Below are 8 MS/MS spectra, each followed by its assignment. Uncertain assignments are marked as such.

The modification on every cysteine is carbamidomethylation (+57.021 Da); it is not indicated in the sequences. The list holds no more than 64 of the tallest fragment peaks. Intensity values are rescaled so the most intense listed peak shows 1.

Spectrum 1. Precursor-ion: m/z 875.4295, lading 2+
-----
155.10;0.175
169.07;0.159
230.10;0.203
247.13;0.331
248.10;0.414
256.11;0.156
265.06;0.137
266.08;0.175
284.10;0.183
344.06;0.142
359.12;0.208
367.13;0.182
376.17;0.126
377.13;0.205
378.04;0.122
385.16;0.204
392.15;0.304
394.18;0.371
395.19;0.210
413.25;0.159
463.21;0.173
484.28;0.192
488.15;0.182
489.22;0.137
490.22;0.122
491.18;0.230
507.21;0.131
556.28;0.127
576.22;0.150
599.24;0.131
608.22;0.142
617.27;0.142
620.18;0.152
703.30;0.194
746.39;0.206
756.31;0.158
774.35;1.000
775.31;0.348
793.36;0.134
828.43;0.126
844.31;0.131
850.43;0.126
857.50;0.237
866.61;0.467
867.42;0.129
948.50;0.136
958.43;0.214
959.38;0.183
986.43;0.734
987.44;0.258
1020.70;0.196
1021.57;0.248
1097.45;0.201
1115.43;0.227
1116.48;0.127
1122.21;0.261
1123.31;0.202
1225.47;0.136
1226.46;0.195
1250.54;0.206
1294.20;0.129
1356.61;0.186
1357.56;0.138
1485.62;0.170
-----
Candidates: {"QK(+8.01)EIQEPDPTYEEK(+8.01)": "99%"}
Monoisotopic mass: 1748.8440 Da
Bond coverage: 10 of 13
Order not shown by the fragments: Q1-K2, P7-D8, P9-T10
Fragment ions:
155.10 y1
247.13 b2-H2O
248.10 b2-NH3
265.06 b2
266.08 y2-H2O
284.10 y2
376.17 b3-H2O
377.13 b3-NH3
394.18 b3
413.25 y3
507.21 b4
576.22 y4
617.27 b5-H2O
746.39 b6-H2O
756.31 y6-H2O
774.35 y6
775.31 y6 isotope
844.31 b7-NH3
866.61 parent-H2O++
958.43 b8-H2O
986.43 y8
987.44 y8 isotope
1097.45 y9-H2O
1115.43 y9
1116.48 y9 isotope
1225.47 y10-H2O
1226.46 y10-NH3
1356.61 y11
1357.56 y11 isotope
1485.62 y12

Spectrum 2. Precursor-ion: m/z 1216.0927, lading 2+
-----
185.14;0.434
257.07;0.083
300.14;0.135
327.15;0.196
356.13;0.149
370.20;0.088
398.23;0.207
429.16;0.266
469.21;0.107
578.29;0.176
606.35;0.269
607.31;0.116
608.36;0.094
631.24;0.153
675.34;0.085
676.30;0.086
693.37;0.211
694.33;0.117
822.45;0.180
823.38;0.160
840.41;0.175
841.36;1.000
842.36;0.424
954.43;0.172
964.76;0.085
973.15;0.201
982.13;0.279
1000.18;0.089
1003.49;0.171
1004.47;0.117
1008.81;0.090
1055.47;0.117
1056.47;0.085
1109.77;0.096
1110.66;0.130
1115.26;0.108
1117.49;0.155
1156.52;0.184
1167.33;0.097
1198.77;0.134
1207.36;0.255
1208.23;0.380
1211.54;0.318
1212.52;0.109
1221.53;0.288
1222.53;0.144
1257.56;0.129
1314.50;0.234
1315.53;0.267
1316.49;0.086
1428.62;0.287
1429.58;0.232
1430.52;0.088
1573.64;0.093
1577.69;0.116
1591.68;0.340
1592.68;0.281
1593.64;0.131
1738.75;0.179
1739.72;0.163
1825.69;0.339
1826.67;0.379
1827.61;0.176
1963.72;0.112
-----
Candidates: {"VINAAHSFYNGTTTLPISDEDR(+10.01)": "99%"}
Monoisotopic mass: 2430.1691 Da
Bond coverage: 16 of 21
Order not shown by the fragments: V1-N3, P16-I17, S18-D19, D21-R22
Fragment ions:
185.14 a2 or y1
300.14 y2
327.15 b3
370.20 a4
398.23 b4
429.16 y3
469.21 b5
578.29 a6
606.35 b6
607.31 b6 isotope
631.24 y5
675.34 b7-H2O
676.30 b7-NH3
693.37 b7
694.33 b7 isotope
822.45 b8-H2O
840.41 b8
841.36 y7
842.36 y7 isotope
954.43 y8
982.13 y17++
1003.49 b9
1004.47 b9 isotope
1055.47 y9
1056.47 y9 isotope
1117.49 b10
1156.52 y10
1207.36 parent-H2O++
1257.56 y11
1314.50 y12
1428.62 y13
1429.58 y13 isotope
1573.64 y14-H2O or b15-NH3
1591.68 y14
1592.68 y14 isotope
1738.75 y15
1739.72 y15 isotope
1825.69 y16
1826.67 y16 isotope

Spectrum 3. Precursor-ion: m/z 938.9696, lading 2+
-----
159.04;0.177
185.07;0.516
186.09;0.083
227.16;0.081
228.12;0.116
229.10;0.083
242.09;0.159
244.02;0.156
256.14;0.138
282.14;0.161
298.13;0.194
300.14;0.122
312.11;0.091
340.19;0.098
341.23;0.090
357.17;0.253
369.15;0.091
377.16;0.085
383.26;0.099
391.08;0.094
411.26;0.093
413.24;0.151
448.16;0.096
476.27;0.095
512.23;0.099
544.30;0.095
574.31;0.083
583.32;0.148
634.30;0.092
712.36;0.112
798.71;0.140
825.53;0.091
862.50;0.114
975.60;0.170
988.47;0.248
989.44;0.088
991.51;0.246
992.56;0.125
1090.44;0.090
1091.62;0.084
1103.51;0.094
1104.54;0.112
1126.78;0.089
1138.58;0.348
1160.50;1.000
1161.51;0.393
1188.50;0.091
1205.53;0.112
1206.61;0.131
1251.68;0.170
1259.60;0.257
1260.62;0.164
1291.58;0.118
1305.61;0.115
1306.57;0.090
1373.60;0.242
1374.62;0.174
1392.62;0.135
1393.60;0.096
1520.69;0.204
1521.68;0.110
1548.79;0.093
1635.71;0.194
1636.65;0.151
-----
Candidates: {"LQDFNVGDYIEAVLDR(+10.01)": "99%"}
Monoisotopic mass: 1875.9242 Da
Bond coverage: 14 of 15
Order not shown by the fragments: L1-Q2
Fragment ions:
185.07 y1
242.09 b2
282.14 y2-H2O
300.14 y2
340.19 b3-NH3
357.17 b3
413.24 y3
476.27 a4
512.23 y4
583.32 y5
712.36 y6
825.53 y7
988.47 y8
989.44 y8 isotope
1103.51 y9
1160.50 y10
1161.51 y10 isotope
1259.60 y11
1260.62 y11 isotope
1373.60 y12
1374.62 y12 isotope
1520.69 y13
1521.68 y13 isotope
1635.71 y14
1636.65 y14 isotope

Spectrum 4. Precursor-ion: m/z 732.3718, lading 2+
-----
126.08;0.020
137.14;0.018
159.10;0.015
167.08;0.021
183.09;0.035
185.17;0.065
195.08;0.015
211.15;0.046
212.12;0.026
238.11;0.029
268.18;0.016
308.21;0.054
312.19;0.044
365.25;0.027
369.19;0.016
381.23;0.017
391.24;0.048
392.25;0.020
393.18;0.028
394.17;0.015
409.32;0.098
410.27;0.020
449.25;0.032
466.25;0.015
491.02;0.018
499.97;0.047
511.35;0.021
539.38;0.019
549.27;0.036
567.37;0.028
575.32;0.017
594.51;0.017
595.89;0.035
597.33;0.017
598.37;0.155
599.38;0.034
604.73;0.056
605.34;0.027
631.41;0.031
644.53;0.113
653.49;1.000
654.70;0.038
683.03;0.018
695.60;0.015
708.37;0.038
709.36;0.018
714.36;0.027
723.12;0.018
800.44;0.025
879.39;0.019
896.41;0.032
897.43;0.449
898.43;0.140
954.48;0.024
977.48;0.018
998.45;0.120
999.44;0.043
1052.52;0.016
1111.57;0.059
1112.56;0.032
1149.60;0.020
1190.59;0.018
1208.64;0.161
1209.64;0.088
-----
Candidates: {"GTPPLTPSDSPQTR(+10.01)": "99%"}
Monoisotopic mass: 1462.7291 Da
Bond coverage: 9 of 13
Order not shown by the fragments: G1-T2, S8-D9, P11-T13
Fragment ions:
159.10 b2
167.08 y1-H2O
185.17 y1
238.11 b3-H2O
466.25 b5
499.97 y9++
511.35 y4
549.27 b6-H2O
567.37 b6
598.37 y5
599.38 y5 isotope
604.73 y11++
644.53 y12-H2O++
653.49 y12++
800.44 y7
897.43 y8
898.43 y8 isotope
998.45 y9
999.44 y9 isotope
1111.57 y10
1112.56 y10 isotope
1208.64 y11
1209.64 y11 isotope

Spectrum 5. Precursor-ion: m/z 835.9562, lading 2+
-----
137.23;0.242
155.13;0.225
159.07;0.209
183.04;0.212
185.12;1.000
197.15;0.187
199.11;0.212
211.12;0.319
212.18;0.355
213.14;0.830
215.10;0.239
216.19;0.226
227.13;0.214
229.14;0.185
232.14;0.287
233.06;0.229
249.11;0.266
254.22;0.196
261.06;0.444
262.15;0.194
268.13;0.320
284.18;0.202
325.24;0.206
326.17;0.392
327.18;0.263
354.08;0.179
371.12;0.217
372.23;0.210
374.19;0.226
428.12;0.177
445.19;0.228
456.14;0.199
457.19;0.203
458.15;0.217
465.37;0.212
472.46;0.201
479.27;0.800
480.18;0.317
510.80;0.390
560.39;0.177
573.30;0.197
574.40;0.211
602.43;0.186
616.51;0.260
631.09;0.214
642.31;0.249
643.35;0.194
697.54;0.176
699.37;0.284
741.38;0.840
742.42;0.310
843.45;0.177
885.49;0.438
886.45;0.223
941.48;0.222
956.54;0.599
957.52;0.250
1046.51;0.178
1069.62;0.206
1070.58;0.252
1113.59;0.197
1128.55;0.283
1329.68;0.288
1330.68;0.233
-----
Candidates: {"IVEPYIAWGYPNLK(+8.01)": "99%"}
Monoisotopic mass: 1669.8959 Da
Bond coverage: 10 of 13
Order not shown by the fragments: I1-V2, P4-Y5, P11-N12
Fragment ions:
155.13 y1
159.07 W immonium
185.12 a2
213.14 b2
268.13 y2
479.27 y4
480.18 y4 isotope
574.40 a5
602.43 b5
642.31 y5
699.37 y6
885.49 y7
886.45 y7 isotope
956.54 y8
957.52 y8 isotope
1069.62 y9
1329.68 y11
1330.68 y11 isotope

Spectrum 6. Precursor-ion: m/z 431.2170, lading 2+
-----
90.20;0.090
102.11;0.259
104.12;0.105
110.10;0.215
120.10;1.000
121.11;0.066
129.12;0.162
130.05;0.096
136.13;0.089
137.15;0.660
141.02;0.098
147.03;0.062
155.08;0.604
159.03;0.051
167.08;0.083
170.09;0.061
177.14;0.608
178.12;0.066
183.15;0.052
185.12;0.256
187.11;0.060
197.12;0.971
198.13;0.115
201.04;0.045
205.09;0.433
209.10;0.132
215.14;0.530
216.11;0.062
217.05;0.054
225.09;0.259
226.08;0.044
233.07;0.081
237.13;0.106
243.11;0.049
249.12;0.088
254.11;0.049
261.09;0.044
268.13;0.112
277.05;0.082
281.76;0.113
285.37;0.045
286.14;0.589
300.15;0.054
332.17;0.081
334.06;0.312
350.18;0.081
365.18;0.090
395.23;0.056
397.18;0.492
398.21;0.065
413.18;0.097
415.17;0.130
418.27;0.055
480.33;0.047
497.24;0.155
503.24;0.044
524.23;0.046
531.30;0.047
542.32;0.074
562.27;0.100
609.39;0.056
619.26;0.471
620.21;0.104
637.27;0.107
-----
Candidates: {"ELGFEMK(+8.01)": "99%"}
Monoisotopic mass: 860.4193 Da
Bond coverage: 5 of 6
Order not shown by the fragments: E1-L2
Fragment ions:
102.11 a1
104.12 M immonium
120.10 F immonium
137.15 y1-H2O
155.08 y1
215.14 a2
225.09 b2-H2O
243.11 b2
268.13 y2-H2O
281.76 y4++
286.14 y2
300.15 b3
415.17 y3
562.27 y4
619.26 y5
620.21 y5 isotope

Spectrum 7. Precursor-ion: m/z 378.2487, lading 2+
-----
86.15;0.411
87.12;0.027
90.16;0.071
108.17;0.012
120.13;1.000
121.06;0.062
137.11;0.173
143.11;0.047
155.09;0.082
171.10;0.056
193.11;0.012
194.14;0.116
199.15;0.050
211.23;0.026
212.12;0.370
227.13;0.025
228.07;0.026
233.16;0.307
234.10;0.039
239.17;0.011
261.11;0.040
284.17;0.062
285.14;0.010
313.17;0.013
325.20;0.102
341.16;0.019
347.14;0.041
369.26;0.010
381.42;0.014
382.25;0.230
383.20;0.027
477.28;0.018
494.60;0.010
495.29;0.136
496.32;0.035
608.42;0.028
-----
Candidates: {"FLIGLGK(+8.01)": "99%"}
Monoisotopic mass: 754.4833 Da
Bond coverage: 6 of 6
Order not shown by the fragments: none
Fragment ions:
86.15 L/I immonium
137.11 y1-H2O
155.09 y1
194.14 y2-H2O
212.12 y2
233.16 a2
261.11 b2
325.20 y3
382.25 y4
383.20 y4 isotope
495.29 y5
496.32 y5 isotope
608.42 y6

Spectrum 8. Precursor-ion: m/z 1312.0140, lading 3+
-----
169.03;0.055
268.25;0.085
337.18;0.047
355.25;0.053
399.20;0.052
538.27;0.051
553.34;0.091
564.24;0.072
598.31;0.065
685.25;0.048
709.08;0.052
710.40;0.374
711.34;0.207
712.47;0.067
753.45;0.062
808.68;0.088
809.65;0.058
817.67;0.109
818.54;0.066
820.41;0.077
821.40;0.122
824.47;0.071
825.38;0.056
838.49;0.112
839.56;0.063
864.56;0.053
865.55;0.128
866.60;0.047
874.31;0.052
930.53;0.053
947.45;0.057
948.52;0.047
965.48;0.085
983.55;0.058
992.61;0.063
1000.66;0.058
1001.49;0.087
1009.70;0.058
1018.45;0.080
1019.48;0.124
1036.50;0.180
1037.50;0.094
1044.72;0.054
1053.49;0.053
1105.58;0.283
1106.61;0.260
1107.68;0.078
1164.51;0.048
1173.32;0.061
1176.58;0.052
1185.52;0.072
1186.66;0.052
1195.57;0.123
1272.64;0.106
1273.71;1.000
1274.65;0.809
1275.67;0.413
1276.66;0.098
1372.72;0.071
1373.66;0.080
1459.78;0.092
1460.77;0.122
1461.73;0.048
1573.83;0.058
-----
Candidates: no peptide assigned

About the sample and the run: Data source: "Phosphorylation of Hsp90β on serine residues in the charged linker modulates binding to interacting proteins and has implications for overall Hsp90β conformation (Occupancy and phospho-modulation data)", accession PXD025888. The sample originates from Homo sapiens. Data acquired on Orbitrap Fusion. MS2 resolution: low (0.5 m/z tolerance).